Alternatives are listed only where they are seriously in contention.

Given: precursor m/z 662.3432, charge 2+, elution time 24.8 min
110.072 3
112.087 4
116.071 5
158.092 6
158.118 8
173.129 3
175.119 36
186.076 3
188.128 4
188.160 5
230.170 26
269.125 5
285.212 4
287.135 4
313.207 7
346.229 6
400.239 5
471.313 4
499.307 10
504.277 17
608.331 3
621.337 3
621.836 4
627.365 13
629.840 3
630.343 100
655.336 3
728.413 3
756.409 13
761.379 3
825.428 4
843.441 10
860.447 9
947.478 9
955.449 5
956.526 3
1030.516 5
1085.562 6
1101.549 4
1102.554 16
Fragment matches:
immonium R-NH3 112.087
y1-NH3 158.092
y1 175.119
intact tag 230.170
y2-NH3 287.135
b2-CH4SO 400.239
b3-CH4SO 499.307
y4 504.277
b4-CH4SO 627.365
precursor-CH4SO++ 630.343
b5-CH4SO 756.409
y6 761.379
b6-CH4SO 843.441
y7 860.447
y8 947.478
b7-CH4SO 956.526
b8-CH4SO 1085.562
Call: [TMT6plex]-M[Oxidation]SVQESLER, probability 99%
Modified residues: a TMT 6/10/11-plex tag on the N-terminus and oxidation on M1
Monoisotopic mass: 1322.6703 Da
Mass error: +1.2 ppm
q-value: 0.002
Organism: Mus musculus
Observed mass: 1322.672 Da
Specificity: one end was not made by the enzyme
Residues whose order the peaks leave open: Q4-E5, S6-E8

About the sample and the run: Source species: Mus musculus. Recorded for this sample: strain: C57BL/6 background; material: tibialis anterior muscle; health: mixed: healthy and Duchenne muscular dystrophy models; multiplexed genotypes: wild type, mdx, mdx52 (3 mice each); fraction: IEF fraction 53. The protein sample was treated with trypsin for digestion. The fragmentation method was HCD, and the measurements were made on Q Exactive.